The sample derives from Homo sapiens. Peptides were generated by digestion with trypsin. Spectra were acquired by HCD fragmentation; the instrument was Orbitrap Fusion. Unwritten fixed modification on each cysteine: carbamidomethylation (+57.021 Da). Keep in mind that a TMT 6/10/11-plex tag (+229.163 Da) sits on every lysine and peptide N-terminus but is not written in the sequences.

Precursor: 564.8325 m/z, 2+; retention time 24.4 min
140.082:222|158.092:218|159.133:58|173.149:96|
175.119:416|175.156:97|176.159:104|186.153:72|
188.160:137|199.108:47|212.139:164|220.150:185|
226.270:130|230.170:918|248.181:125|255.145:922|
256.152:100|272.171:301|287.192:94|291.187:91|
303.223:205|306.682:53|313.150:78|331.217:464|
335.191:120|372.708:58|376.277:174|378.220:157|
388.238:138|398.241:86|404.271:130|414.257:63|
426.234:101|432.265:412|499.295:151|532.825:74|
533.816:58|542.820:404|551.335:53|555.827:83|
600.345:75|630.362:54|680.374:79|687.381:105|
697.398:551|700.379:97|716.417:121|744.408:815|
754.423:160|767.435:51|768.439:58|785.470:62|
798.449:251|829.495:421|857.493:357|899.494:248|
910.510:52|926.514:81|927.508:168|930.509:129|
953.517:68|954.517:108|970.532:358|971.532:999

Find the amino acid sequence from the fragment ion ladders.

Charge 2+ and m/z 564.8325 put the neutral mass of the precursor at 1127.650 Da.

Here is the y series, read from the C-terminus and starting from water plus a proton (19.018):
y1 175.119: +156.101 = R
y2 272.171: +97.052 = P
y ion 499.295: +227.124 = a gap that fits A + R, or L/I + N, or Q + V (order open)
y ion 600.345: +101.050 = T
y ion 697.398: +97.053 = P
y ion 798.449: +101.051 = T
Last y ion to whole peptide (MH+): 330.21 = T with the terminal +229.16

b ladder from the N-terminus, baseline proton = 1.007:
b1 331.217: +330.210 = T with the terminal +229.16
b2 432.265: +101.048 = T
b4 630.362: +198.097 = a gap that fits P + T (order open)
b5 687.381: +57.019 = G
b6 744.408: +57.027 = G
b7 857.493: +113.085 = L/I
Difference between MH+ less water and the last b ion: 253.15 = a gap that fits P + R (order open)

Matched to TTPTGGLPR, 1127.650 Da calc. The masses do not tell L from I, so that choice is not read from the ladders.

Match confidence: 0.99
Peak labels: 158.092 [y1-NH3]; 175.119 [y1]; 199.108 [internal TP]; 230.170 [cleaved tag]; 255.145 [y2-NH3]; 272.171 [y2]; 303.223 [a1]; 313.150 [internal PTGG]; 331.217 [b1]; 404.271 [a2]; 414.257 [b2-H2O]; 426.234 [internal PTGGL]; 432.265 [b2]; 499.295 [y5]; 555.827 [p-H2O^2+]; 600.345 [y6]; 630.362 [b4]; 680.374 [y7-NH3]; 687.381 [b5]; 697.398 [y7]; 716.417 [a6]; 744.408 [b6]; 798.449 [y8]; 829.495 [a7]; 857.493 [b7]